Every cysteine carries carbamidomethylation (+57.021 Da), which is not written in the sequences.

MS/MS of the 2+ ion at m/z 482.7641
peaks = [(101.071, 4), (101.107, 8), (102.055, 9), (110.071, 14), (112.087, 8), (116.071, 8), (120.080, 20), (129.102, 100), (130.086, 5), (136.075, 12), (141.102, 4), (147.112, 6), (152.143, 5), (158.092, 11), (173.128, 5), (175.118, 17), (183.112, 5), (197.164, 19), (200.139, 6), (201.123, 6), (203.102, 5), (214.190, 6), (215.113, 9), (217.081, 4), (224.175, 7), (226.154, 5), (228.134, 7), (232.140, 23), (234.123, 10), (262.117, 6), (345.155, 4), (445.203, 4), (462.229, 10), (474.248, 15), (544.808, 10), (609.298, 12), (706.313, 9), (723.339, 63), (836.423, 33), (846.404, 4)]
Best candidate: KINFTEGR
Assignment confidence: 99%
Alternatives: none in contention
Elemental formula: C42H69N13O13
Calculated mass: 963.5138 Da
Precursor error: -0.1 ppm
Share of listed intensity explained: 57%
Backbone bonds with an ion: 6 of 7
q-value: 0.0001
Taxon: Brugia malayi
Precursor neutral mass: 963.514 Da
Ions assigned: 101.107 [a1], 102.055 [imm(E)], 112.087 [imm(R-NH3)], 120.080 [imm(F)], 158.092 [y1-NH3], 175.118 [y1], 200.139 [int IN-CO], 214.190 [a2], 215.113 [y2-NH3], 224.175 [b2-H2O], 228.134 [int IN], 232.140 [y2], 234.123 [int NF-CO], 262.117 [int NF], 445.203 [y4-NH3], 462.229 [y4], 474.248 [prec-NH3++], 609.298 [y5], 706.313 [y6-NH3], 723.339 [y6], 836.423 [y7]

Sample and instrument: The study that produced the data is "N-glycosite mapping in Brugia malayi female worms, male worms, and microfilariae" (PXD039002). Sample organism: Brugia malayi. Conditions of this sample: material: whole worms; time: adult male; treatment: PNGase F deglycosylation in 18O water; extract: total tryptic peptides (no enrichment). The protease here was trypsin. What were the spectra measured on? Q Exactive.